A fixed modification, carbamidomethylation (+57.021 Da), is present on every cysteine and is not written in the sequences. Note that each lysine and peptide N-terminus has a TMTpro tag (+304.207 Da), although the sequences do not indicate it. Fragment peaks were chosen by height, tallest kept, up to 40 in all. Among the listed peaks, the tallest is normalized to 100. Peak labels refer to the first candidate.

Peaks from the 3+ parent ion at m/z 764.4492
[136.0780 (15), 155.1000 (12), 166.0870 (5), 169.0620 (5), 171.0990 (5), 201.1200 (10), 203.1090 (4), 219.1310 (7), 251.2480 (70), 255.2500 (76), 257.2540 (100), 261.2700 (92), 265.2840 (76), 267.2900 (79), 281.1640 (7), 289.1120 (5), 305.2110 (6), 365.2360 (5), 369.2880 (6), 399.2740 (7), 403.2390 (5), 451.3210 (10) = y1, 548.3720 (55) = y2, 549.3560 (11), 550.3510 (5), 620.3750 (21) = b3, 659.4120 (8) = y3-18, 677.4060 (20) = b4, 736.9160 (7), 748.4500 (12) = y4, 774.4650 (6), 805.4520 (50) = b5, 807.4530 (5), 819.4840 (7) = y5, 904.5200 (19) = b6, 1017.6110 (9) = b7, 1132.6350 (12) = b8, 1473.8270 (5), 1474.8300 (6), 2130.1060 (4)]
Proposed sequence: MIAGQVLDINLAAEPK
How sure: 99%
PTMs: only the fixed ones | Formula: C90[13C]14H177N21[15N]4O29S | Calculated monoisotopic mass: 2290.3216 Da | Precursor mass error: +1.8 ppm | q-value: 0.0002 | From protein: Heterogeneous nuclear ribonucleoprotein C (Hnrnpc, A0A061IJX8) | Protein positions: 74-89 | Organism: Cricetulus griseus

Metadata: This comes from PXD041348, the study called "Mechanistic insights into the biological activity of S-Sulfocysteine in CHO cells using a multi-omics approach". The sample derives from Cricetulus griseus. Sample details: run type: fraction series; strain: CHO-K1 GS; material: cells; extract: tryptic peptides, high pH reversed-phase fraction; fraction: fraction 3. The protein sample was treated with trypsin for digestion. The experiment used timsTOF Pro as its mass spectrometer.